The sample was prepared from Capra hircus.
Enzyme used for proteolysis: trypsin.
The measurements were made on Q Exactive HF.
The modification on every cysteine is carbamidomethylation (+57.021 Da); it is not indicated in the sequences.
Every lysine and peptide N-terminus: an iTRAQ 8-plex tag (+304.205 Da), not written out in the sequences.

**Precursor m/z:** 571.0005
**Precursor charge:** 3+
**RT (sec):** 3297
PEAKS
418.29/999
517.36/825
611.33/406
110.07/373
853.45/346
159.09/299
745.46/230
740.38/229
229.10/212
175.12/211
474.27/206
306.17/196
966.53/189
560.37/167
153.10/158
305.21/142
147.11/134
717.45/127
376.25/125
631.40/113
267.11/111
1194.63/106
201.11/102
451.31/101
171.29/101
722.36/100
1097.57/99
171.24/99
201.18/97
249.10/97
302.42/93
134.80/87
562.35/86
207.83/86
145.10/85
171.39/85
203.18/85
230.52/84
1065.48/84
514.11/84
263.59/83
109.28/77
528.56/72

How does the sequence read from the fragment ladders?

Neutral mass 1709.980 Da (precursor m/z 571.0005, 3+).

From the C-terminus, the y series, with water plus one proton (19.018) as its origin:
y1 175.12: +156.10 = R
y? 474.27: +299.15 = maybe L/I + W; order not shown
y? 611.33: +137.06 = H
y? 740.38: +129.05 = E
y? 853.45: +113.07 = L/I
y? 966.53: +113.08 = L/I
y? 1097.57: +131.04 = M
y? 1194.63: +97.06 = P
Beyond the last y ion, up to the whole peptide (MH+): 516.36 = maybe L/I + V, after taking off the terminal +304.21; order not shown

b series, read from the N-terminus, beginning at a proton (1.007):
b1 418.29: +417.28 = L/I with the terminal +304.21
b2 517.36: +99.07 = V
b4 745.46: +228.10 = maybe D + L/I, or E + V, or M + P, or N + N; order not shown

Sequence with mass gaps: LVPMLLEH{299.15}R. L = Leu or Ile.

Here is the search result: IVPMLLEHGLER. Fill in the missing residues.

The gap of 299.15 is GLE, calculated 299.148.
Its calculated mass is 1709.981 Da, and the precursor gives 1709.980.

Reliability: firm
Marked peaks: 175.12 (y1), 474.27 (y4), 611.33 (y5), 306.17 (y5++), 740.38 (y6), 853.45 (y7), 966.53 (y8), 1097.57 (y9), 1194.63 (y10), 418.29 (b1), 517.36 (b2), 745.46 (b4), 722.36 (y6-H2O), 201.11 (int. PM-CO), 229.10 (int. PM), 267.11 (int. EH), 110.07 (imm(H)), 305.21 (intact tag)